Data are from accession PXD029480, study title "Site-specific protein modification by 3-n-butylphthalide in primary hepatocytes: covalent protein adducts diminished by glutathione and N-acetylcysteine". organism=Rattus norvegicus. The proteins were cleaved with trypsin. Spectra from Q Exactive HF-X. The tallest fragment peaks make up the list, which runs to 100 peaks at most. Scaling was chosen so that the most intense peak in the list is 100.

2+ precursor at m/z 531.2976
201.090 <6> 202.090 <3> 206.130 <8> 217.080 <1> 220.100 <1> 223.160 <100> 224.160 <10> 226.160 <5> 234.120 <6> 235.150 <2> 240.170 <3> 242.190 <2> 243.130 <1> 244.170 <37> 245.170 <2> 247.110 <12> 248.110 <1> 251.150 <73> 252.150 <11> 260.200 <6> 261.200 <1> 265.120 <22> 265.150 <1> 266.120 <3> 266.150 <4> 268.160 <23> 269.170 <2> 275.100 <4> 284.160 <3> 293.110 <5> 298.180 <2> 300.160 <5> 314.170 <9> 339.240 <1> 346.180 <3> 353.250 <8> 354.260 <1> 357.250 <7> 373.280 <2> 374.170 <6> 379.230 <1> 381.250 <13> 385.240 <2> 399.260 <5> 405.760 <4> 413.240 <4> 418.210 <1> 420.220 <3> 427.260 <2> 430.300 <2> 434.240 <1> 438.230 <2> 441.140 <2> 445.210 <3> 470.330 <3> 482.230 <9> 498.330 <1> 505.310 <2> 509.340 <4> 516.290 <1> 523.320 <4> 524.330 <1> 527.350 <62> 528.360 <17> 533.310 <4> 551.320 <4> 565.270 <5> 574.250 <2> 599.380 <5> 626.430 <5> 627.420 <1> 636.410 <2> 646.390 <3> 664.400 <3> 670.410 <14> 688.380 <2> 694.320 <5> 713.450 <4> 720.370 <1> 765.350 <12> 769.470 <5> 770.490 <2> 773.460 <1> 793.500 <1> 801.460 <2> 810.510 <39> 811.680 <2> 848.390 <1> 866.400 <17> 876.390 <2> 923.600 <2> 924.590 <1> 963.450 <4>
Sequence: EYVAEILPK - very strong, 99%
PTMs: none
Chemical formula: C50H80N10O15
Calculated mass: 1060.5805 Da
Explained intensity: 16%
Peptide ends: one end was not made by the enzyme
Ions assigned:
ion	m/z
y2	244.170
a2	265.120
y6	670.410
y3	357.250
b3-H2O	374.170
b2	293.110
y7	769.470
y5	599.380
b2-H2O	275.100
y4	470.330
b4-H2O	445.210
y7++	385.240
b5-H2O	574.250